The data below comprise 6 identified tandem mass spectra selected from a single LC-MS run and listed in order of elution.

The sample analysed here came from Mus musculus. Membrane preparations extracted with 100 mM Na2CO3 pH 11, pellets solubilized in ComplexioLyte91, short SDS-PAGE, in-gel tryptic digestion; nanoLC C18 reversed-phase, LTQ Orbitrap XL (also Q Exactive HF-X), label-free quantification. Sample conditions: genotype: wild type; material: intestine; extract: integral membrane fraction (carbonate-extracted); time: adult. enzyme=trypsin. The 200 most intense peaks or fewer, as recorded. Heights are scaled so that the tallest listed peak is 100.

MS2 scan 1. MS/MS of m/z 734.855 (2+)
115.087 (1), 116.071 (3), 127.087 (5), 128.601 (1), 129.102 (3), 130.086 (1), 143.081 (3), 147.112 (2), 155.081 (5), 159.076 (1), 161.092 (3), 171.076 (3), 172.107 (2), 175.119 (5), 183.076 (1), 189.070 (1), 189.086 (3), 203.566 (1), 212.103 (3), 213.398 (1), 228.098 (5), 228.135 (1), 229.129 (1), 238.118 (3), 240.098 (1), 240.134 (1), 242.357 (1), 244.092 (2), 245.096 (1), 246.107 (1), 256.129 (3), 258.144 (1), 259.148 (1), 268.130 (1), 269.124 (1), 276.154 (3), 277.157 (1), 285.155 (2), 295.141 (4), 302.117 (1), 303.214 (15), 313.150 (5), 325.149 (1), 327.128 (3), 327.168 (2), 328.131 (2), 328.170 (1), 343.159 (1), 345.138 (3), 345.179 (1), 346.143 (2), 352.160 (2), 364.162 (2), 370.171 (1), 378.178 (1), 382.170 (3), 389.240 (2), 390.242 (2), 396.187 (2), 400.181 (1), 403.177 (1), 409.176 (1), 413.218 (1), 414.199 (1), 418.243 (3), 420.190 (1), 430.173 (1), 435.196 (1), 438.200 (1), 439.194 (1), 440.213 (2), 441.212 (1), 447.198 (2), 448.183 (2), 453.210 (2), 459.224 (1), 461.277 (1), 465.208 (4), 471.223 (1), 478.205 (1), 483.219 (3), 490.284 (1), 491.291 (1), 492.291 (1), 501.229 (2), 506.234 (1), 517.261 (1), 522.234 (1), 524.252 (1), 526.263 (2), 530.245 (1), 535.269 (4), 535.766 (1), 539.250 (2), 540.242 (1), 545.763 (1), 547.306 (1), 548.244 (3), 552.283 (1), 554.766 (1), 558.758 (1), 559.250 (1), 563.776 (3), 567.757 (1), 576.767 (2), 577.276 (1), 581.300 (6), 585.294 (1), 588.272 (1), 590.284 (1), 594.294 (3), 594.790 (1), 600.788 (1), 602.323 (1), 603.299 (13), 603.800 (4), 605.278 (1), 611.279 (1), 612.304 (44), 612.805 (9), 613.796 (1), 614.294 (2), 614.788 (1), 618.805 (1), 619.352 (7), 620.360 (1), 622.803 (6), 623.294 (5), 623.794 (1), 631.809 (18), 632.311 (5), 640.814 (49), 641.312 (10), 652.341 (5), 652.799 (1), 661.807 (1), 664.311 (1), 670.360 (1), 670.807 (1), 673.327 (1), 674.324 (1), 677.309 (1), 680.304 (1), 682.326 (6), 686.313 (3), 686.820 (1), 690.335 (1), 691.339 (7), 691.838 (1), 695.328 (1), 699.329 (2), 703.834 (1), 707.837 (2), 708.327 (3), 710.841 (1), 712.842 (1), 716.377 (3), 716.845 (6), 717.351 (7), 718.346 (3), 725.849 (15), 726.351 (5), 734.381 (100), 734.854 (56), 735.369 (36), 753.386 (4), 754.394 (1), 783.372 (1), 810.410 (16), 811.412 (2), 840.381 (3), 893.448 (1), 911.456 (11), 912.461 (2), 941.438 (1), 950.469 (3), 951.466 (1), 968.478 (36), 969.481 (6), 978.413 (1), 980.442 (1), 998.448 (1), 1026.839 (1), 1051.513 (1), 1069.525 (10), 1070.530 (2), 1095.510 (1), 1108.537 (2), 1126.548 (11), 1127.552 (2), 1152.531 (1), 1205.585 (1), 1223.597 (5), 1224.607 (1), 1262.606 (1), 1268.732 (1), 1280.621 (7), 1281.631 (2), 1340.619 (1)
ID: STGPGTGTGTAYDRK
Probability correct: 99%
Modifications: none
Share of listed intensity explained: 59%
Backbone bonds with an ion: 14 of 14
Peak labels:
ion	m/z
y1	147.112
y2	303.214
y3	418.243
y4	581.300
y5	652.341
y6	753.386
y7	810.410
y8	911.456
y9	968.478
y10	1069.525
y10++	535.269
y11	1126.548
y11++	563.776
y12	1223.597
y12++	612.304
y13	1280.621
y13++	640.814
y14++	691.339
b2	189.086
b3	246.107
b4	343.159
b5	400.181
b6	501.229
b14++	661.807
y1-H2O	129.102
y1-NH3	130.086
y8-H2O	893.448
y9-H2O	950.469
y10-H2O	1051.513
y10-H2O++	526.263
y11-H2O	1108.537
y11-H2O++	554.766
y12-H2O	1205.585
y12-H2O++	603.299
y13-H2O	1262.606
y13-H2O++	631.809
y14-H2O++	682.326
b2-H2O	171.076
b3-H2O	228.098
b4-H2O	325.149
b5-H2O	382.170
b6-H2O	483.219
b7-H2O	540.242
b14-H2O++	652.799
a2	161.092
p-H2O++	725.849
p++	734.854
int GP-CO	127.087
int GP	155.081
int TG	159.076
int GPG	212.103
int TGP-H2O	238.118
int TGP	256.129
int TGPG	313.150
int PGTGT	414.199
int YDR	435.196
int PGTGTG	471.223
int AYDR	506.234
y10++ isotope	535.766
y12-H2O++ isotope	603.800
y12++ isotope	612.805
y13-H2O++ isotope	632.311
y13++ isotope	641.312
y14++ isotope	691.838
p-H2O++ isotope	726.351
y6 isotope	754.394
y7 isotope	811.412
y8 isotope	912.461
y9-H2O isotope	951.466
y9 isotope	969.481
y10 isotope	1070.530
y11 isotope	1127.552
y12 isotope	1224.607
y13 isotope	1281.631

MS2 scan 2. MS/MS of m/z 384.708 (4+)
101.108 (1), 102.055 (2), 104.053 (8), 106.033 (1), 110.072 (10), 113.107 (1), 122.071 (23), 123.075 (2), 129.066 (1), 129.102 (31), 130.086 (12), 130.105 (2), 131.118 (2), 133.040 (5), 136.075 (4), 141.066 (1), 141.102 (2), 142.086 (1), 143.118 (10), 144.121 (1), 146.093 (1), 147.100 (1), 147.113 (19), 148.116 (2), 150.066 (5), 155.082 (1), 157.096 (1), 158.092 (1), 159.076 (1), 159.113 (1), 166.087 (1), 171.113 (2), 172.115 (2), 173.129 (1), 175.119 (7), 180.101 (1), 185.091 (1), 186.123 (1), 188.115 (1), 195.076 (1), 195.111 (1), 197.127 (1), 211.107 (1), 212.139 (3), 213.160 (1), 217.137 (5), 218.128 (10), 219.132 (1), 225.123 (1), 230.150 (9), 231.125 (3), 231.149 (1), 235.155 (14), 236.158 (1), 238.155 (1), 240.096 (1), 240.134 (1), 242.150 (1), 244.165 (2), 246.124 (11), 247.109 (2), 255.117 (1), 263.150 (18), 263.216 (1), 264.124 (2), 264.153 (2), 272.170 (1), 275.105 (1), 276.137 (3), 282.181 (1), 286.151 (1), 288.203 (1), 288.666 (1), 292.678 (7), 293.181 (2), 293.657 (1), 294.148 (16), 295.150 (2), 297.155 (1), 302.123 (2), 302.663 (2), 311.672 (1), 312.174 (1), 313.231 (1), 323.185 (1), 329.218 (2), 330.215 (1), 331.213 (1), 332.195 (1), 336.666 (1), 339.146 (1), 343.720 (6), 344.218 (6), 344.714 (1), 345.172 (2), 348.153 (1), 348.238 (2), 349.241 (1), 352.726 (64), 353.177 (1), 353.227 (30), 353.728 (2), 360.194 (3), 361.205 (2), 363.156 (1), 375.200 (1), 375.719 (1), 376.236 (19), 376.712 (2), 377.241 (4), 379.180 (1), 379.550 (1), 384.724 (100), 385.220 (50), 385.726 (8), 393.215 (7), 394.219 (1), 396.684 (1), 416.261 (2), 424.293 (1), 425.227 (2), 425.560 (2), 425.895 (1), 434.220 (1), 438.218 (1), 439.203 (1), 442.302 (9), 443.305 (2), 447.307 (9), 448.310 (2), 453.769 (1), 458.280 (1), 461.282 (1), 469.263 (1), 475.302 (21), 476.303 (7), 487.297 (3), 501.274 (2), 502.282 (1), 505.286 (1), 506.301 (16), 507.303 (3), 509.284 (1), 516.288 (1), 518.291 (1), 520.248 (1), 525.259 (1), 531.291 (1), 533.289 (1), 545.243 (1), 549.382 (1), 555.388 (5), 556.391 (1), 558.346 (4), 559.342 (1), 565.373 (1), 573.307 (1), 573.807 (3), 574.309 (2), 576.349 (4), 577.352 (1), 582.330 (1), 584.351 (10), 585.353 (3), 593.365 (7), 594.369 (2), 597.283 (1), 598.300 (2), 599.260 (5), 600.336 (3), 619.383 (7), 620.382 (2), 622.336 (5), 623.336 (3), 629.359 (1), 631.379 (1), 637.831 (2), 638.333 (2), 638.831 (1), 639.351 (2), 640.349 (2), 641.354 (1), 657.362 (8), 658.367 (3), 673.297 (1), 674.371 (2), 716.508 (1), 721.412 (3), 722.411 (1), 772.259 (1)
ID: MLQQEGKHPAQLR
Probability correct: 90%
Modifications: none
Share of listed intensity explained: 10%
Backbone bonds with an ion: 8 of 12
Peak labels:
ion	m/z
y1	175.119
y2	288.203
y3	416.261
y4	487.297
y5	584.351
y5++	292.678
y6	721.412
y6++	361.205
y8++	453.769
y9++	518.291
b9++	525.259
y1-NH3	158.092
y9-H2O++	509.284
y10-H2O++	573.307
y10-NH3++	573.807
y11-NH3++	637.831
a2	217.137
imm(K)	101.108
imm(E)	102.055
imm(M)	104.053
imm(H)	110.072
y5++ isotope	293.181
y10-NH3++ isotope	574.309
y5 isotope	585.353
y11-NH3++ isotope	638.333
y11-NH3++ 2nd isotope	638.831
y6 isotope	722.411

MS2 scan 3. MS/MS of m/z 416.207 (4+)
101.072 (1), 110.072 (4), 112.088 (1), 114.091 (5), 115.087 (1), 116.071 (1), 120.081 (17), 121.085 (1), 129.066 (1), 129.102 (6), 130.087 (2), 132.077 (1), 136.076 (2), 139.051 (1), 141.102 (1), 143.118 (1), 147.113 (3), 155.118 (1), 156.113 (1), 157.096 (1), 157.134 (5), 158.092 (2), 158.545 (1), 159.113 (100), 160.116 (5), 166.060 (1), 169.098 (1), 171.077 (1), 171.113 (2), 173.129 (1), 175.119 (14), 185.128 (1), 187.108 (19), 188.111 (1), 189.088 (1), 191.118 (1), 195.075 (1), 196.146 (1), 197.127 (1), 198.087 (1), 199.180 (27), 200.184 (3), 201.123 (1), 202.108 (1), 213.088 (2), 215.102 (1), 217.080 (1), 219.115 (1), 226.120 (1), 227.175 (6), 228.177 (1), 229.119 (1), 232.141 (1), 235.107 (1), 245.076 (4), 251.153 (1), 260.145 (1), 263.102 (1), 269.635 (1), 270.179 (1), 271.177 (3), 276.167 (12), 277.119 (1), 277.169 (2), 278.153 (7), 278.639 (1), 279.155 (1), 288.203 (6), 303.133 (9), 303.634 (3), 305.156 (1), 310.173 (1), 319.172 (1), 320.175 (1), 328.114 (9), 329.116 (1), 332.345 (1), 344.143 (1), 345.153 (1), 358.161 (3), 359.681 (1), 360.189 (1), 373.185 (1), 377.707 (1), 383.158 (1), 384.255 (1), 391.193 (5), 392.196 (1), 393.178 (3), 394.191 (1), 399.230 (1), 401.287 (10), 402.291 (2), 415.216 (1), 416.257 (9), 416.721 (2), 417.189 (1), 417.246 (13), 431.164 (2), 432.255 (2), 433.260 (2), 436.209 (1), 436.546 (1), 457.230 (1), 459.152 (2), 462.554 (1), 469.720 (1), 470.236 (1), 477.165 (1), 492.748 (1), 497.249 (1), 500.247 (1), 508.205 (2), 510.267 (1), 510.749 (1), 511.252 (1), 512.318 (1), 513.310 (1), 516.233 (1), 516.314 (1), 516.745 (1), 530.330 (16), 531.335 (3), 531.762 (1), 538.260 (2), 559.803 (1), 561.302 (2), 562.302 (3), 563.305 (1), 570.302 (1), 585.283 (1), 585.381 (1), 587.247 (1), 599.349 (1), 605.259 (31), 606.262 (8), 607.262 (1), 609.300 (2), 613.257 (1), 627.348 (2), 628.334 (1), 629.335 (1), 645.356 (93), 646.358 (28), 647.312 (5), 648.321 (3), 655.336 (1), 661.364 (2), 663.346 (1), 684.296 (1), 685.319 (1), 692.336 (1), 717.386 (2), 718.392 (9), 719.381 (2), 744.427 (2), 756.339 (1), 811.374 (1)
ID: NQLHGDKLM(+15.99)AFDTR
Probability correct: 90%
Modifications: oxidation on M9
Share of listed intensity explained: 11%
Backbone bonds with an ion: 8 of 13
Peak labels:
ion	m/z
y1	175.119
y2	276.167
y3	391.193
y4	538.260
y4++	269.635
y5	609.300
y5++	305.156
y6	756.339
y10++	585.283
y11+++	436.209
y1-NH3	158.092
y3-H2O	373.185
y6-CH4SO	692.336
b12-NH3++	685.319
imm(Q)	101.072
imm(H)	110.072
imm(R-NH3)	112.088
imm(F)	120.081
imm(F) isotope	121.085
y2 isotope	277.169
y3 isotope	392.196
y11+++ isotope	436.546
Likely also present: IGVELSGR/2 at m/z 415.74, with b2 171.113, y2 232.141, b3 270.179, y3 319.172, y4 432.255, y5 561.302, y7 717.386

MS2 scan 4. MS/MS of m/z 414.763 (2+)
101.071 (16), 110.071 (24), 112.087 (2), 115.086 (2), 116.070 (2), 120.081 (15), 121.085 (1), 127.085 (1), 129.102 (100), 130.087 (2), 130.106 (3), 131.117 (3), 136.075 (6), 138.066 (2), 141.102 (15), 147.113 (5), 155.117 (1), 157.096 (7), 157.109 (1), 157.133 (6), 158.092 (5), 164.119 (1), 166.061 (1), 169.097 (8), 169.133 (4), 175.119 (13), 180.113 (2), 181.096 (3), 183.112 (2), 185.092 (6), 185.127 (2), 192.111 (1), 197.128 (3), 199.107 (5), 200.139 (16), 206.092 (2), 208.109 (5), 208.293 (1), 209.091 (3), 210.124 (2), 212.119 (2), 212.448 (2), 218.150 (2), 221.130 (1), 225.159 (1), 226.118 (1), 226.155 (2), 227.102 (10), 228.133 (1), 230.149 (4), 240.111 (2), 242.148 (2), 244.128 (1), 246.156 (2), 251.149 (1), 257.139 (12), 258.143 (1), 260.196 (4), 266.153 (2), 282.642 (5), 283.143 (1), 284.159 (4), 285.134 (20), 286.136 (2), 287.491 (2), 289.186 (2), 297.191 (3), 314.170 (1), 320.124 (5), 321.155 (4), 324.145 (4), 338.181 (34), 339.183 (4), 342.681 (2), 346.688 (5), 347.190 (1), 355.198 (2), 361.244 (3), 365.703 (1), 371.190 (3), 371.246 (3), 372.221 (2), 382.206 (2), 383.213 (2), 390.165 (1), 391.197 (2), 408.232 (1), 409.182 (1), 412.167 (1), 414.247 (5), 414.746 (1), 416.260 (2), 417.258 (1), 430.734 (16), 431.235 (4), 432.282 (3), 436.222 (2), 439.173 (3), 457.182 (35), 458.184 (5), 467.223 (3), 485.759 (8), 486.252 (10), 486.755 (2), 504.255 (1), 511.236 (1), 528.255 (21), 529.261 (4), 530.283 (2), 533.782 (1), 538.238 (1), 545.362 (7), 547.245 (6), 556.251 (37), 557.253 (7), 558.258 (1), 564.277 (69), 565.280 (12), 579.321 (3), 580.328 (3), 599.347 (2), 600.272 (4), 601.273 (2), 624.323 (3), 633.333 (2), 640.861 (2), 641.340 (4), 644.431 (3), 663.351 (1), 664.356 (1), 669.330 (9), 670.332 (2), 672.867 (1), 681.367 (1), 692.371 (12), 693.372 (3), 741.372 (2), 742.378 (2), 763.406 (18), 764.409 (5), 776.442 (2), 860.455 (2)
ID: SPVLATKL
Probability correct: 90%
Modifications: none
Share of listed intensity explained: 5%
Backbone bonds with an ion: 6 of 7
Peak labels:
ion	m/z
y2	260.196
y3	361.244
y4	432.282
y5	545.362
y6	644.431
y7++	371.246
b2	185.092
b3	284.159
a2	157.096
Likely also present: HFGDVLQPAKPEYR/4 at m/z 414.97, with y1 175.119, b2 285.134, y2 338.181, b4 457.182, y3 467.223, b5 556.251, y4 564.277, b6 669.330, y5 692.371, y6 763.406, y7 860.455

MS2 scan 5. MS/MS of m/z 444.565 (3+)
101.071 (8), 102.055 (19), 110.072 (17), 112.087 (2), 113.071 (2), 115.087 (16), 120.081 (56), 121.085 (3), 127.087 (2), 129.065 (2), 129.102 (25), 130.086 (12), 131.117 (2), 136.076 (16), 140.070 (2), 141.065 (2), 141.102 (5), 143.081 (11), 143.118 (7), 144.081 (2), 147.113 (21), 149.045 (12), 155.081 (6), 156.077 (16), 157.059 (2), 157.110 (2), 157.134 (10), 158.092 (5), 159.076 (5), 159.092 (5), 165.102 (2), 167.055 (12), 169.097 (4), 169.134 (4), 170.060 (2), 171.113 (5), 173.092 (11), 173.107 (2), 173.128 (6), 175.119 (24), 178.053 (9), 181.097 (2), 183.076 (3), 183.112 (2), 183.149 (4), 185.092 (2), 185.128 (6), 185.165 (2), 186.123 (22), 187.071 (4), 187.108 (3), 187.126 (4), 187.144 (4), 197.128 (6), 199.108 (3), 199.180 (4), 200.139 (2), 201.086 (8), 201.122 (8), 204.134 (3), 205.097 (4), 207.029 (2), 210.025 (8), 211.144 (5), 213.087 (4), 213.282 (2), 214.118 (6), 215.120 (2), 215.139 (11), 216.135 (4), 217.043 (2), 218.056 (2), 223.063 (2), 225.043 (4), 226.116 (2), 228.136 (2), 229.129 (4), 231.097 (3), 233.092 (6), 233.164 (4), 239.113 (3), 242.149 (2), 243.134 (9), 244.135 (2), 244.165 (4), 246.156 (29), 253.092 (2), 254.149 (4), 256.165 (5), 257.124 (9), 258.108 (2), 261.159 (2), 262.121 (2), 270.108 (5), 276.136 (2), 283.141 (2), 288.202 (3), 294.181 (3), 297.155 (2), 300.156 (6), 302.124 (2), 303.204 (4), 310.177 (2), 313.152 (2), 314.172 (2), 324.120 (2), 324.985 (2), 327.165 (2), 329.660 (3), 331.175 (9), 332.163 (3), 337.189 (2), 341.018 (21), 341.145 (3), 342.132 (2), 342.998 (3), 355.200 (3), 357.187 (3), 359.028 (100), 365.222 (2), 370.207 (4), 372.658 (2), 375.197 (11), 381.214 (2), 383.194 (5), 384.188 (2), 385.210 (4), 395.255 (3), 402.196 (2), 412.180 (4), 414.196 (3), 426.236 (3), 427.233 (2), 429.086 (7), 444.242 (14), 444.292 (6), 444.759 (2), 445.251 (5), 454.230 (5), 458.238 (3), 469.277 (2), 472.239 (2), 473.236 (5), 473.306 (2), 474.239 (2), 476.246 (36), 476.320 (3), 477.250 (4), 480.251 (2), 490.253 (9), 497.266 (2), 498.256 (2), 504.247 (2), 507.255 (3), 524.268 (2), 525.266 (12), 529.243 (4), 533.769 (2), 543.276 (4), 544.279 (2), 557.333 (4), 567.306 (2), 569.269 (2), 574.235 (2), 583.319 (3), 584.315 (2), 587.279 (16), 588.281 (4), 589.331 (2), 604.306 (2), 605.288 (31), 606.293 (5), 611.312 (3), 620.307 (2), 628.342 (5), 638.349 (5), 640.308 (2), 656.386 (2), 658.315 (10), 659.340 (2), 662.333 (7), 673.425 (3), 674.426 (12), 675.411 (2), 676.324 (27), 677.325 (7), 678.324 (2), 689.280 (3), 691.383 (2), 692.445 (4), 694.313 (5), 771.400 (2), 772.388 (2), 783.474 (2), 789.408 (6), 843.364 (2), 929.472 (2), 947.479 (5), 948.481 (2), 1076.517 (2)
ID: AALEGTLAETEAR
Probability correct: 99%
Modifications: none
Share of listed intensity explained: 28%
Backbone bonds with an ion: 10 of 12
Peak labels:
ion	m/z
y1	175.119
y2	246.156
y3	375.197
y4	476.246
y5	605.288
y6	676.324
y7	789.408
y9	947.479
y10	1076.517
b2	143.081
b3	256.165
b4	385.210
b6	543.276
y1-H2O	157.110
y1-NH3	158.092
y2-NH3	229.129
y3-H2O	357.187
y4-H2O	458.238
y5-H2O	587.279
y6-H2O	658.315
y6-H2O++	329.660
y7-H2O	771.400
y7-NH3	772.388
y9-H2O	929.472
b6-H2O	525.266
b7-H2O	638.349
a2	115.087
int LEG	300.156
int ALE	314.172
imm(E)	102.055
imm(R-NH3)	112.087
y4 isotope	477.250
b6 isotope	544.279
y5-H2O isotope	588.281
y5 isotope	606.293
y6 isotope	677.325
y6 2nd isotope	678.324
y9 isotope	948.481

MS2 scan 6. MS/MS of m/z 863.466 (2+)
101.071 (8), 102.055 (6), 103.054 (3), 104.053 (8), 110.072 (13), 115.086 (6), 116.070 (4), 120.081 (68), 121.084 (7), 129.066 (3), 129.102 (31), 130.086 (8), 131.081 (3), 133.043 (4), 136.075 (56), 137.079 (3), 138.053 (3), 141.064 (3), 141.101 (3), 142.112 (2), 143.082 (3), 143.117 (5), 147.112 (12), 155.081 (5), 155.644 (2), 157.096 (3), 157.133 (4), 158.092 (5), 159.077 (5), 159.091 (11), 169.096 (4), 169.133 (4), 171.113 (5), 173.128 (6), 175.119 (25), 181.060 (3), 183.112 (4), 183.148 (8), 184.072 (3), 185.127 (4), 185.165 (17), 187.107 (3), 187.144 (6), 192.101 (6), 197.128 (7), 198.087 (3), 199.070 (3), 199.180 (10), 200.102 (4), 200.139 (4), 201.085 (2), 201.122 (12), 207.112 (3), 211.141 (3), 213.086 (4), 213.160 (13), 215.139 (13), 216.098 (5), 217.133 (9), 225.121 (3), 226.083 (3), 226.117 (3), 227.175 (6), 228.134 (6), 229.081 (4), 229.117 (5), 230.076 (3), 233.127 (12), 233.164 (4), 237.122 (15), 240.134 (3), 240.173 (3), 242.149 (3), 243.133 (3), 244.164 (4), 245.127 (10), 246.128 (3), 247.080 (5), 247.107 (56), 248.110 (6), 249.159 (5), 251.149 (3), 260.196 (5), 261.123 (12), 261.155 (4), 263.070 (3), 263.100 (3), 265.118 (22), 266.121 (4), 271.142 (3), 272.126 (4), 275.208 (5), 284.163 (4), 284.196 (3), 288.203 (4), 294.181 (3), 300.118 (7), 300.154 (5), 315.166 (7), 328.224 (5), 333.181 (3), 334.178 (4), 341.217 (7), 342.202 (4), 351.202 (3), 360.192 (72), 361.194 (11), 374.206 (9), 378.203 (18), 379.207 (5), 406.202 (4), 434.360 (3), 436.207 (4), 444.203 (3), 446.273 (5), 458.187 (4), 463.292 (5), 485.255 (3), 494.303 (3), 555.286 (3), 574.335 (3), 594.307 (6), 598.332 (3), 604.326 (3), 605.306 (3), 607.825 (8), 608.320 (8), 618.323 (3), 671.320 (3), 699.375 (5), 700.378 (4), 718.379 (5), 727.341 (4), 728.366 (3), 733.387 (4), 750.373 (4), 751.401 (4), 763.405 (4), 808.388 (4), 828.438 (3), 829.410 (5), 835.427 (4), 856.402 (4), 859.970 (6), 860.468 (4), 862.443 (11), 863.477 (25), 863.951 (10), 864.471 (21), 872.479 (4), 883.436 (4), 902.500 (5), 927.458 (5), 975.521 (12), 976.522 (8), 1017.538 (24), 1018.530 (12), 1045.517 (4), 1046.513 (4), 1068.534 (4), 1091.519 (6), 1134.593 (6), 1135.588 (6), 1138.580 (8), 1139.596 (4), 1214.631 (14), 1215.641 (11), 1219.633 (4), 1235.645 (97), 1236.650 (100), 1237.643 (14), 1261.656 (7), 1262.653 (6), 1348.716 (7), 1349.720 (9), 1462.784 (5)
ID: YTLLPYLYTLFYR
Probability correct: 99%
Modifications: none
Share of listed intensity explained: 50%
Backbone bonds with an ion: 9 of 12
Peak labels:
ion	m/z
y1	175.119
y3	485.255
y4	598.332
y5	699.375
y7	975.521
y8	1138.580
y9	1235.645
y9++	618.323
y10	1348.716
b2	265.118
b3	378.203
b6	751.401
y1-NH3	158.092
b2-H2O	247.107
b3-H2O	360.192
b6-H2O	733.387
a2	237.122
int LP-CO	183.148
int TL-CO	187.144
int TL-H2O	197.128
int LL-CO	199.180
int LP	211.141
int TL	215.139
int LL	227.175
int PY-CO	233.127
int PY	261.123
int TLL	328.224
int LPY	374.206
imm(F)	120.081
imm(Y)	136.075
imm(F) isotope	121.084
imm(Y) isotope	137.079
b2-H2O isotope	248.110
b2 isotope	266.121
b3-H2O isotope	361.194
b3 isotope	379.207
y5 isotope	700.378
y7 isotope	976.522
y9 isotope	1236.650
y9 2nd isotope	1237.643
y10 isotope	1349.720